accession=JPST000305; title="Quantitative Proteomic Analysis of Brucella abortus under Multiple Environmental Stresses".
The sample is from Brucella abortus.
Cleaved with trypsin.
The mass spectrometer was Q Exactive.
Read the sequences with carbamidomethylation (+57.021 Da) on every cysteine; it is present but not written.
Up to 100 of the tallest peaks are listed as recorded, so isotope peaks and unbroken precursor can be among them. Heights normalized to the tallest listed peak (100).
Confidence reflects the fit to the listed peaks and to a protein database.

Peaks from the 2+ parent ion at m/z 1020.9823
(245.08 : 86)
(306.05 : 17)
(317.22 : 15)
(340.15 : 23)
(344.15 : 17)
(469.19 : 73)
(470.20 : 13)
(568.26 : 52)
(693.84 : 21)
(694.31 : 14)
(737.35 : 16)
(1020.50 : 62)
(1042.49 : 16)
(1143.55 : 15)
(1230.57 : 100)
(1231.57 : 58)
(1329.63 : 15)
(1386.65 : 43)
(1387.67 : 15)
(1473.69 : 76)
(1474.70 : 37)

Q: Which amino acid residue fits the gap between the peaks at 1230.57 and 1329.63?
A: Spacing 99.06 -> valine (V), residue mass 99.07.

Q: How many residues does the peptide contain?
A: Peptide length = 19 residues.

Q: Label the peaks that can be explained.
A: 317.22 = y3 +GIK; 1042.49 = y9; 1143.55 = y10 +T; 1230.57 = y11 +S; 1329.63 = y12 +V; 1386.65 = y13 +G; 693.84 = y13++; 1473.69 = y14 +S; 737.35 = y14++; 340.15 = b3 +[Gln->pyro-Glu]-QID; 469.19 = b4 +E; 568.26 = b5 +V; 694.31 = b7-H2O; 245.08 = internal DE; 344.15 = internal DEV; 470.20 = b4 iso1; 1231.57 = y11 iso1; 1474.70 = y14 iso1

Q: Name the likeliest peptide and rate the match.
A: [Gln->pyro-Glu]-QIDEVSGVSTTGHEWDGIK - confident

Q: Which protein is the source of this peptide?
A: Cbb3-type cytochrome c oxidase subunit (ccoP, Q57F00), residues 5 to 23.

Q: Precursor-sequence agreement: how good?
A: With a calculated m/z of 1020.9791, the error comes to +3.2 ppm.

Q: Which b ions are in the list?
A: b3, b4 and b5.